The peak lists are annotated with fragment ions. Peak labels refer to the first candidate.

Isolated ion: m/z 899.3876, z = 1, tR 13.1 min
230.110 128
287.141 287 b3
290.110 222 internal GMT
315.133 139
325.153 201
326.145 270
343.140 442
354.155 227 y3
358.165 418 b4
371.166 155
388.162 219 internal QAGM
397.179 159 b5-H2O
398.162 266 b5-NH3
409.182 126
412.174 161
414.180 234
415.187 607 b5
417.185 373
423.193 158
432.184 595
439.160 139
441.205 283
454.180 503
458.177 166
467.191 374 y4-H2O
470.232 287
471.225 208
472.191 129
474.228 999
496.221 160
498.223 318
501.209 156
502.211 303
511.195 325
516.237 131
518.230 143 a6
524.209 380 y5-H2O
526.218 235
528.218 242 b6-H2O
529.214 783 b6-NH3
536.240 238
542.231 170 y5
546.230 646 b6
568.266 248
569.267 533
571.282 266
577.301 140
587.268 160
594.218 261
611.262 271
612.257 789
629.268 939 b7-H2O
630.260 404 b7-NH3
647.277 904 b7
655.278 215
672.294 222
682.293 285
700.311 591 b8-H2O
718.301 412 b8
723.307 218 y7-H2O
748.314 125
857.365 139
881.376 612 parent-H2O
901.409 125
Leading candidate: ASQAGMTAY [99%]
PTMs: none
Precursor mass error: -5.7 ppm
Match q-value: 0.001
Species: Homo sapiens
Measured neutral mass: 898.380 Da
Order taken from the database: A1-Q3

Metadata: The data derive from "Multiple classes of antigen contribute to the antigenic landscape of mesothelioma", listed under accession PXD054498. Taxonomy: Homo sapiens. Sample conditions: material: pleural effusion cells; clinical group: epithelioid malignant pleural mesothelioma; extract: HLA class I peptides (W6/32 immunoprecipitation). Take into account that no protease digestion was applied to these peptides. MS/MS acquired on Bruker Daltonics timsTOF series.